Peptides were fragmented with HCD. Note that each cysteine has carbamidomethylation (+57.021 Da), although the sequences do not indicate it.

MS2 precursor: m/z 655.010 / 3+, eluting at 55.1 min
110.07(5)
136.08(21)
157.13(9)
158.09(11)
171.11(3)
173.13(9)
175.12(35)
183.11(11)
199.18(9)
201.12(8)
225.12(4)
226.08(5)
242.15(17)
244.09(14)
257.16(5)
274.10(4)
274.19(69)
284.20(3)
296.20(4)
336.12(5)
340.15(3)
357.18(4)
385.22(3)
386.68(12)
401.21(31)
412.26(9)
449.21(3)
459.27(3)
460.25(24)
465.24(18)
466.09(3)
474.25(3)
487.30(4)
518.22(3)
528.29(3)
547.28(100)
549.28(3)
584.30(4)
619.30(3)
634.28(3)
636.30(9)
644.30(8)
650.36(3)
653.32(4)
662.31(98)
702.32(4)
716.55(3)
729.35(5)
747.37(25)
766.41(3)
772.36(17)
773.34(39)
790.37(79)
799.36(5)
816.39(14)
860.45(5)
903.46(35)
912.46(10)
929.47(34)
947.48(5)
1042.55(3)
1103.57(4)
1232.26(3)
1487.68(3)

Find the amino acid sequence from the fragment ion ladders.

The precursor sits at m/z 655.010 with charge 3+, so the neutral mass is 1962.008 Da.

y ladder, starting at 19.018 for water plus a proton, read from the C-terminus:
y1 175.12: +156.10 = R
y2 274.19: +99.07 = V
y 460.25: +186.06 = a mass that would fit W, or A + D, or E + G
y 547.28: +87.03 = S
y 662.31: +115.03 = D
y 790.37: +128.06 = Q
y 903.46: +113.09 = L/I
y 1103.57: +200.11 = a mass that would fit L/I + S, or T + V
Whole peptide (MH+) minus the last y ion: 859.45 = a gap that this step does not resolve

From a start of one proton (1.007), the b ions read from the N-terminal end:
b2 171.11: +170.10 = a mass that would fit A + V, or G + L/I
b3 284.20: +113.09 = L/I
b4 412.26: +128.06 = Q
b6 584.30: +172.04 = a mass that would fit D + G
b7 747.37: +163.07 = Y
b8 860.45: +113.08 = L/I
b9 947.48: +87.03 = S

Between the cleavages of b 947.48 and y 903.46, by the precursor mass: 113.08 = L/I

Result: [170.10 Da]LQ[172.04 Da]YLSLLQDS[186.06 Da]VR, incomplete where a mass is shown. L stands for leucine or isoleucine, which have the same mass.

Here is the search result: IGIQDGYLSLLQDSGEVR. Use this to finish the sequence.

IG weighs 170.106, for the gap of 170.10.
DG weighs 172.048, for the gap of 172.04.
GE weighs 186.064, for the gap of 186.06.
The peptide's calculated mass is 1962.006 Da.

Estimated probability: 0.99
Fragment assignments: 547.28 is y5 | 662.31 is y6 | 790.37 is y7 | 274.19 is y2 | 773.34 is y7-NH3 | 175.12 is y1 | 903.46 is y8 | 929.47 is b9-H2O | 747.37 is b7 | 460.25 is y4 | 136.08 is imm Y | 772.36 is y7-H2O | 242.15 is IQ internal | 244.09 is QD internal | 386.68 is y7-H2O++ | 158.09 is y1-NH3 | 183.11 is LS-H2O internal | 412.26 is b4 | 173.13 is LS-CO internal | 201.12 is LS internal | 644.30 is y6-H2O | 336.12 is DGY internal | 729.35 is b7-H2O | 860.45 is b8 | 947.48 is b9 | 257.16 is y2-NH3 | 584.30 is b6 | 274.10 is SGE internal | 1103.57 is y10 | 357.18 is IQD internal | 171.11 is b2 | 1042.55 is b10-H2O | 385.22 is y3-H2O | 284.20 is b3